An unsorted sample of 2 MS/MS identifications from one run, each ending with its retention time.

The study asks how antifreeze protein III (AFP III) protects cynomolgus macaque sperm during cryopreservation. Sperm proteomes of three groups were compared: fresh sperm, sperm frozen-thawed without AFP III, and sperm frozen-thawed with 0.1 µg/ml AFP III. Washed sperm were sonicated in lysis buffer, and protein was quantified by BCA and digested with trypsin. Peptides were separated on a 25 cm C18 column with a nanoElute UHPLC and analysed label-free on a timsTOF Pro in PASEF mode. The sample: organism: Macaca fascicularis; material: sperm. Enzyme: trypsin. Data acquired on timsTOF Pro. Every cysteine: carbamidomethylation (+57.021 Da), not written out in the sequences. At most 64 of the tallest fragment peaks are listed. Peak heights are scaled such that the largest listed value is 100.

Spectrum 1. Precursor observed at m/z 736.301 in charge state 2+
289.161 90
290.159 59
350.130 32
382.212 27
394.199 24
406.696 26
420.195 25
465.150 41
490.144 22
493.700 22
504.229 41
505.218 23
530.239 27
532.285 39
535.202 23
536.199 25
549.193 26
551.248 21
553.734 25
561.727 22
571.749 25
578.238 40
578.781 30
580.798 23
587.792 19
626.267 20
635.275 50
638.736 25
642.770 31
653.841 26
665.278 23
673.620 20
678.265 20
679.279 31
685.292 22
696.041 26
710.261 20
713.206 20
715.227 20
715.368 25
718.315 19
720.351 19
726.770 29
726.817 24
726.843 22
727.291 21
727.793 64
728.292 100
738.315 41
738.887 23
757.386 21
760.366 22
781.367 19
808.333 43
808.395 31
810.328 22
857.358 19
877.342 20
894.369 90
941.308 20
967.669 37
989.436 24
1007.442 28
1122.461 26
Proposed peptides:
1. DSFDISCDKDNR (confident)
Explained peaks: 289.161: y(2), 350.130: b(3), 465.150: b(4), 504.229: y(8)++, 532.285: y(4), 578.238: b(5), 626.267: y(10)-H2O++, 635.275: y(10)++, 665.278: b(6), 727.291: precursor-H2O++, 727.793: precursor-NH3++, 728.292: precursor-NH3++ M+1, 877.342: y(7)-NH3, 894.369: y(7), 989.436: y(8)-H2O, 1007.442: y(8), 1122.461: y(9)
Recorded at 11.5 min

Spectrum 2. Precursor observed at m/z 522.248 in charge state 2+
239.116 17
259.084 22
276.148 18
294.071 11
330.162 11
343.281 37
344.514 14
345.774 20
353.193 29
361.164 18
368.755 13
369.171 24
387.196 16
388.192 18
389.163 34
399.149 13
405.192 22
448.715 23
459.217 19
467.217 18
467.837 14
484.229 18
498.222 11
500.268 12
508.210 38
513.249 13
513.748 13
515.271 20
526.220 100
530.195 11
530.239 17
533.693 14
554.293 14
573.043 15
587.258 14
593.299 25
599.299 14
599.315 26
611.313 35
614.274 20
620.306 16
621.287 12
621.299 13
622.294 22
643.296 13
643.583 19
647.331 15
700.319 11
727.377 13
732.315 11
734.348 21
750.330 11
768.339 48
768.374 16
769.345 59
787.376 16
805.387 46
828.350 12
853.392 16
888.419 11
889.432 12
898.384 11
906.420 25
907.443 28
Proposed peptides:
1. HTASEIEEK (confident)
Explained peaks: 239.116: b(2), 276.148: y(2), 330.162: int. SEI, 389.163: int. TASE, 405.192: y(3), 498.222: a(5), 500.268: y(4)-H2O, 508.210: b(5)-H2O, 513.249: precursor-H2O++, 513.748: precursor-NH3++, 526.220: b(5), 621.299: b(6)-H2O, 647.331: y(5), 734.348: y(6), 750.330: b(7)-H2O, 768.339: b(7), 787.376: y(7)-H2O, 805.387: y(7), 888.419: y(8)-H2O, 889.432: y(8)-NH3, 906.420: y(8)
Recorded at 3.1 min